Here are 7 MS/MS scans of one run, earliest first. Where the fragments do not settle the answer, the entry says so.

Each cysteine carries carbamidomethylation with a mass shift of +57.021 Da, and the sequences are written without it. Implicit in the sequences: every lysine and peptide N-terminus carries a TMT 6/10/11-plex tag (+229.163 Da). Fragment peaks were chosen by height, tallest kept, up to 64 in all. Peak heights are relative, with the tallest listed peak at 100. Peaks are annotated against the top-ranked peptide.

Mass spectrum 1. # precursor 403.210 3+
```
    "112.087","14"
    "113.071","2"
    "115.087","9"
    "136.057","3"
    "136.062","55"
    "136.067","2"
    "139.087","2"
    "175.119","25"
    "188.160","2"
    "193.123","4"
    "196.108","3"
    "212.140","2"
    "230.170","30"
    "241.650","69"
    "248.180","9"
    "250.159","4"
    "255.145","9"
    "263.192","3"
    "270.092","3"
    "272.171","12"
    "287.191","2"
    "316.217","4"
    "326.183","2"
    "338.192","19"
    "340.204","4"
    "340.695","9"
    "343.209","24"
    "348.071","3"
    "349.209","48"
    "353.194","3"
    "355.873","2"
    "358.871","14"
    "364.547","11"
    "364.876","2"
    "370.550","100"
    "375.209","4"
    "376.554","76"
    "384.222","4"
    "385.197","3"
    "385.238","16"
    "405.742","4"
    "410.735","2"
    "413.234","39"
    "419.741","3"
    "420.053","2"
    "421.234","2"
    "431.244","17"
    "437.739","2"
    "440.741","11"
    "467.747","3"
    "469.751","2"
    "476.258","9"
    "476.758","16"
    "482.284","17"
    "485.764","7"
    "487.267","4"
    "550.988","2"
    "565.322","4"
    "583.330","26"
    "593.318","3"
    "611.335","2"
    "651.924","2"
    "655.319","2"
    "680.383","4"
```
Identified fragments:
175.119 y(1) +R
272.171 y(2) +P
343.209 y(3) +A
250.159 y(4)++ +R
349.209 y(6)++ +PT
287.191 b(1) +G
255.145 y(2)-NH3
326.183 y(3)-NH3
482.284 y(4)-NH3
583.330 y(5)-NH3
680.383 y(6)-NH3
340.204 y(6)-H2O++
340.695 y(6)-NH3++
413.234 b(3)-H3PO4
611.335 b(5)-H3PO4
384.222 b(6)-H3PO4++
419.741 b(7)-H3PO4++
316.217 a(2)
370.550 precursor-H3PO4+++
112.087 imm. R-NH3
230.170 whole tag
Top hit: GGS(+79.97)PTRAPR
How sure: high, 99%
Other possibilities: none found
Modifications: phosphorylation on S3
Monoisotopic mass: 1206.6073 Da
Bonds covered: 6 of 8
Source protein: Myelin-associated oligodendrocyte basic protein (Mobp, Q9D2P8)
Organism: Mus musculus
Observed mass: 1206.608 Da

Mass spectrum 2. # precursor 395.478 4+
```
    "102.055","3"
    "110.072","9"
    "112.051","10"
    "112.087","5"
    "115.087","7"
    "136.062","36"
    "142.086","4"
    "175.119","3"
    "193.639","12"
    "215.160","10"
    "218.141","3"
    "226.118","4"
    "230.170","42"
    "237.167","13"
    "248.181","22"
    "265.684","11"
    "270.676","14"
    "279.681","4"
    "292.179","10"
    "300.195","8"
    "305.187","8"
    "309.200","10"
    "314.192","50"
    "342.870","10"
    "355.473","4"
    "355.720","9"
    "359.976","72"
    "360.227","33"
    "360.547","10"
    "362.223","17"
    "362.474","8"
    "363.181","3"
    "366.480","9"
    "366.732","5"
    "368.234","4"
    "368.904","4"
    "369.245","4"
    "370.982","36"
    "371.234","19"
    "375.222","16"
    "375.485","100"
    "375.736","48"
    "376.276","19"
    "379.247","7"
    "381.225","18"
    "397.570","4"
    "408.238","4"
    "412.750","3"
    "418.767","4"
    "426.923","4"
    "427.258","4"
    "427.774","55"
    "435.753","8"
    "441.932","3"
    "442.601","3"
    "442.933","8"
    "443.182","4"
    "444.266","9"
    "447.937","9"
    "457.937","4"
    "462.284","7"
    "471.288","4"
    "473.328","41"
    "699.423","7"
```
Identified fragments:
376.276 y(1) +K
473.328 y(2) +P
237.167 y(2)++
379.247 y(4)++ +QR
427.774 y(5)++ +P
193.639 b(1)++ +R
279.681 b(3)++ +AT
363.181 b(4)++ +S(+79.97)
462.284 y(6)-H3PO4++
270.676 b(3)-H2O++
314.192 b(4)-H3PO4++
370.982 precursor-H3PO4++++
112.087 imm. R-NH3
230.170 whole tag
371.234 precursor-H3PO4++++ iso1
Top hit: RATS(+79.97)PQRPK
How sure: medium, 75%
Other possibilities: RAT(+79.97)SPQRPK (very low, 25%)
Positional isomers that this scan does not fully resolve.
Source protein: Myelin-associated oligodendrocyte basic protein (Mobp, Q9D2P8)
Organism: Mus musculus
Observed mass: 1577.883 Da

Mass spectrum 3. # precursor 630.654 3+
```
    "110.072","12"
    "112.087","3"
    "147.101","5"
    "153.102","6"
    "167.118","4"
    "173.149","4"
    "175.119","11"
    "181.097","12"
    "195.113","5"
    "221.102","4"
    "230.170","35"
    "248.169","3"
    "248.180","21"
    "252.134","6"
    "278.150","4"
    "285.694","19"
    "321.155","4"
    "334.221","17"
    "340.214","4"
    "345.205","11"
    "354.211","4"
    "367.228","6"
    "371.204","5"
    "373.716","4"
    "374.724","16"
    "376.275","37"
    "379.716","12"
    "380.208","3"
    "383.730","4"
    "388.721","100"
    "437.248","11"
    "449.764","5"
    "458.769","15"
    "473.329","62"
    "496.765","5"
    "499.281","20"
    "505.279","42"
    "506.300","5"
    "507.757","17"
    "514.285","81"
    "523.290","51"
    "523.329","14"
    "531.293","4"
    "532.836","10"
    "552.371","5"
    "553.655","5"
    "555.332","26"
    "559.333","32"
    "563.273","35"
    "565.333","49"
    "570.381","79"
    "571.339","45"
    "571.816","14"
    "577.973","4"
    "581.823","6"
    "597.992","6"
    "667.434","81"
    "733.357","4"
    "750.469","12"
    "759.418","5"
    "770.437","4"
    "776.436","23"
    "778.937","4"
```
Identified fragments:
376.275 y(1) +K
473.329 y(2) +P
570.381 y(3) +P
285.694 y(3)++
667.434 y(4) +P
334.221 y(4)++
367.228 b(1) +H
523.329 b(2) +R
354.211 b(4)++ +PS
552.371 y(3)-H2O
750.469 y(5)-H3PO4
506.300 b(2)-NH3
345.205 b(4)-H2O++
776.436 b(5)-H3PO4
388.721 b(5)-H3PO4++
437.248 b(6)-H3PO4++
563.273 b(8)-H3PO4++
597.992 precursor-H3PO4+++
167.118 internal-PP-CO
195.113 internal-PP
110.072 imm. H
112.087 imm. R-NH3
230.170 whole tag
Top hit: HRPSS(+79.97)PAT(+79.97)PPPK
How sure: fairly high, 85%
Other possibilities: HRPS(+79.97)SPAT(+79.97)PPPK (very low, 15%)
Positional isomers that this scan does not fully resolve.
Modifications: phosphorylation on S5 and phosphorylation on T8
Monoisotopic mass: 1888.9367 Da
Bonds covered: 7 of 11
Source protein: Serine/arginine repetitive matrix protein 1 (Srrm1, Q52KI8)
Organism: Mus musculus
Observed mass: 1888.940 Da

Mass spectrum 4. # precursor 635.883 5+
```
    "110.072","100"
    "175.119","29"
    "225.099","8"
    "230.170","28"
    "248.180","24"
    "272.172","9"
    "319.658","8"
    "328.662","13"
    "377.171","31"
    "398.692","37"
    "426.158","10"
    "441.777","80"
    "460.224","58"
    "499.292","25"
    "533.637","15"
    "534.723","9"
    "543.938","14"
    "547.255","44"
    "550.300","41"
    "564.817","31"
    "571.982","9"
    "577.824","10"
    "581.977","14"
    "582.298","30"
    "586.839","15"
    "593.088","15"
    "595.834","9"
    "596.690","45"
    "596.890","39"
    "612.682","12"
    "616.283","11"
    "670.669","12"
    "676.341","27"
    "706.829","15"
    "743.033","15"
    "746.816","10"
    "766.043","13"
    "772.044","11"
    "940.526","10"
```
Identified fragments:
175.119 y(1) +R
441.777 y(5)++
499.292 y(6)++ +D
533.637 y(9)+++ +EKD
571.982 y(10)+++ +D
670.669 y(12)+++ +S(+79.97)E
460.224 b(2) +DD
547.255 b(3) +S
426.158 b(5)++ +HS(+79.97)
377.171 b(5)-H3PO4++
534.723 b(8)-H3PO4++
616.283 precursor-H3PO4^5
225.099 internal-SH
110.072 imm. H
230.170 whole tag
Top hit: DDSHS(+79.97)AEDS(+79.97)EDEKDDHKNVR
How sure: fairly high, 90%
Other possibilities: none found
Modifications: phosphorylation on S5 and phosphorylation on S9
Monoisotopic mass: 3174.3749 Da
Bonds covered: 9 of 19
Source protein: Nuclear ubiquitous casein and cyclin-dependent kinase substrate 1 (Nucks1, Q80XU3)
Organism: Mus musculus
Observed mass: 3174.379 Da

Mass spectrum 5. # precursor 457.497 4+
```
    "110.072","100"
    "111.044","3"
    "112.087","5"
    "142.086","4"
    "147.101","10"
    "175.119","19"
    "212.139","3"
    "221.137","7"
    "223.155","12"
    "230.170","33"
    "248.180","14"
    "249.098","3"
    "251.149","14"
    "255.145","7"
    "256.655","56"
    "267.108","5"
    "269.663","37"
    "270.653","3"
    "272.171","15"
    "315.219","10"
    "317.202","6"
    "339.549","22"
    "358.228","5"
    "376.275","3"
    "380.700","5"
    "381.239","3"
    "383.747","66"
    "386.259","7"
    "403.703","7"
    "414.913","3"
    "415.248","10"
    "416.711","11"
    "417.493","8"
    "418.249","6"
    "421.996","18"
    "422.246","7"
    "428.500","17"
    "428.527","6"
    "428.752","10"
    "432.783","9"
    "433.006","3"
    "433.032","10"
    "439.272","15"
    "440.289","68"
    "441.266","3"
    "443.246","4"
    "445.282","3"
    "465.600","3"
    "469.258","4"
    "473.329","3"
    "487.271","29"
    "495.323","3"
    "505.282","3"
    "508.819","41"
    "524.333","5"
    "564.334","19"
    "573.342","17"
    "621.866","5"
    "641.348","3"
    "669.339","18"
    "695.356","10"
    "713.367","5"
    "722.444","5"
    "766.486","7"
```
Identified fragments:
175.119 y(1) +R
272.171 y(2) +P
315.219 y(3)++ +K
766.486 y(4) +H
383.747 y(4)++
440.289 y(5)++ +L
508.819 y(6)++ +H
339.549 y(6)+++
573.342 y(7)++ +E
621.866 y(8)++ +P
414.913 y(8)+++
317.202 b(1) +S
418.249 b(2) +T
255.145 y(2)-NH3
564.334 y(7)-H2O++
487.271 b(3)-H3PO4
713.367 b(5)-H3PO4
433.006 precursor-H3PO4++++
223.155 internal-HL-CO
249.098 internal-EH-H2O
251.149 internal-HL
267.108 internal-EH
495.323 internal-HK
110.072 imm. H
112.087 imm. R-NH3
230.170 whole tag
Top hit: STS(+79.97)PEHLHKPR
How sure: high, 98%
Other possibilities: none found
Modifications: phosphorylation on S3
Monoisotopic mass: 1825.9606 Da
Bonds covered: 10 of 10
Source protein: Coiled-coil domain-containing protein 85A (Ccdc85a, Q5SP85)
Organism: Mus musculus
Observed mass: 1825.959 Da

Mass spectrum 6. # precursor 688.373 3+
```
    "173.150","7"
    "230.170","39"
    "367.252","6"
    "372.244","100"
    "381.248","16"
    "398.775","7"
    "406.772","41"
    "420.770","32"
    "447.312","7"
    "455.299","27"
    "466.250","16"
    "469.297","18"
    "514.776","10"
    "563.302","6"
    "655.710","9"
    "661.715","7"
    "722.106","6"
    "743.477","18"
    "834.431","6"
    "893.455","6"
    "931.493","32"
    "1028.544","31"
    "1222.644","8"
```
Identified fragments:
447.312 y(2) +AK
834.431 y(5) +EEE
931.493 y(6) +P
466.250 y(6)++
1028.544 y(7) +P
514.776 y(7)++
563.302 y(8)++ +P
1222.644 y(9) +P
743.477 b(3)-H3PO4
372.244 b(3)-H3PO4++
420.770 b(4)-H3PO4++
469.297 b(5)-H3PO4++
655.710 precursor-H3PO4+++
230.170 whole tag
Top hit: SKS(+79.97)PPPPEEEAK
How sure: medium, 80%
Other possibilities: S(+79.97)KSPPPPEEEAK (very low, 20%)
Positional isomers that this scan does not fully resolve.
Source protein: Heterogeneous nuclear ribonucleoprotein U-like protein 2 (Hnrnpul2, Q00PI9)
Organism: Mus musculus
Observed mass: 2062.097 Da

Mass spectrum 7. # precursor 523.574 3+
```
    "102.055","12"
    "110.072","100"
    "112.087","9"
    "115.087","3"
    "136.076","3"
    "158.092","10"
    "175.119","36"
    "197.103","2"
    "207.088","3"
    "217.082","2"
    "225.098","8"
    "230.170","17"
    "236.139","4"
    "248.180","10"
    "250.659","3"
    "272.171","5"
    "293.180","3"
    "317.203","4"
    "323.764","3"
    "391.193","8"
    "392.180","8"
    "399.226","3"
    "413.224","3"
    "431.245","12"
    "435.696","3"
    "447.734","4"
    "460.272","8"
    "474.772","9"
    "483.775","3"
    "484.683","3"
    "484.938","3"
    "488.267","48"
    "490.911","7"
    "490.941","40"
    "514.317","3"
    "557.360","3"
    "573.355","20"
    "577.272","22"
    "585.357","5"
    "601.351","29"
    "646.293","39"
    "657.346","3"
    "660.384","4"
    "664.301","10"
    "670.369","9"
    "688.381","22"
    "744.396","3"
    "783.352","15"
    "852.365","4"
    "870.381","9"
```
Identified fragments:
175.119 y(1) +R
391.193 y(3) +SE
577.272 y(4) +W
484.683 y(7)++ +SHS(+79.97)
317.203 b(1) +S
431.245 b(2) +N
488.267 b(3) +G
601.351 b(4) +L
688.381 b(5) +S
413.224 b(6)++ +H
158.092 y(1)-NH3
646.293 y(5)-H3PO4
783.352 y(6)-H3PO4
392.180 y(6)-H3PO4++
870.381 y(7)-H3PO4
435.696 y(7)-H3PO4++
670.369 b(5)-H2O
447.734 b(7)-H3PO4++
460.272 a(3)
573.355 a(4)
660.384 a(5)
490.911 precursor-H3PO4+++
197.103 internal-SH-CO
207.088 internal-SH-H2O
217.082 internal-SE
225.098 internal-SH
102.055 imm. E
110.072 imm. H
112.087 imm. R-NH3
230.170 whole tag
Top hit: SNGLSHS(+79.97)WSER
How sure: high, 99%
Other possibilities: none found
Modifications: phosphorylation on S7
Monoisotopic mass: 1567.6983 Da
Bonds covered: 9 of 10
Source protein: Disintegrin and metalloproteinase domain-containing protein 22 (Adam22, Q9R1V6)
Organism: Mus musculus
Observed mass: 1567.700 Da

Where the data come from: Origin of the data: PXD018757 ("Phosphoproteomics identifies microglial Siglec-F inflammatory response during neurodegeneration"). The sample analysed here came from Mus musculus. Sample details: method: TMT labelled, phosphopeptide enrichment, LC-MS/MS. Enzyme: trypsin. The spectra were recorded with HCD fragmentation.